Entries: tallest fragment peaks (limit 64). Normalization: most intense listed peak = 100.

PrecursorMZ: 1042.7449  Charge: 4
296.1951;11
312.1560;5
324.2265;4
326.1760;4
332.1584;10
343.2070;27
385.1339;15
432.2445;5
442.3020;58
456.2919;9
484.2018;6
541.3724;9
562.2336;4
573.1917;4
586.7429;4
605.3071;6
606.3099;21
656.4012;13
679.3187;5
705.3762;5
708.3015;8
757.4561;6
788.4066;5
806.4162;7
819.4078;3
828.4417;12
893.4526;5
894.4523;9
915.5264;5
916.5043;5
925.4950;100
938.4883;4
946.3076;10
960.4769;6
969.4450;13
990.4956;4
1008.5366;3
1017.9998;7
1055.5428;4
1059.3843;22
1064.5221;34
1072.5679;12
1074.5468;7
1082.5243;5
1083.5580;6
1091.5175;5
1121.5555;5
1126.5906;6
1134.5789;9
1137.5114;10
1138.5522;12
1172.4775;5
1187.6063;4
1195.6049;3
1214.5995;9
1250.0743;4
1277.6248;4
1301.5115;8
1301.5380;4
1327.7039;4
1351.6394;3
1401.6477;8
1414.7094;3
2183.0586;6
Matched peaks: 432.2445 -> y4 | 606.3099 -> y6 | 705.3762 -> y7 | 806.4162 -> y8 | 893.4526 -> y9 | 1064.5221 -> y11 | 1401.6477 -> y14 | 788.4066 -> y8-H2O
Proposed sequence: GALPFMADLIKHIDTYLEMDFMDVSSYGNSTVSSGEVK - 60%

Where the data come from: Protease for the digest: trypsin.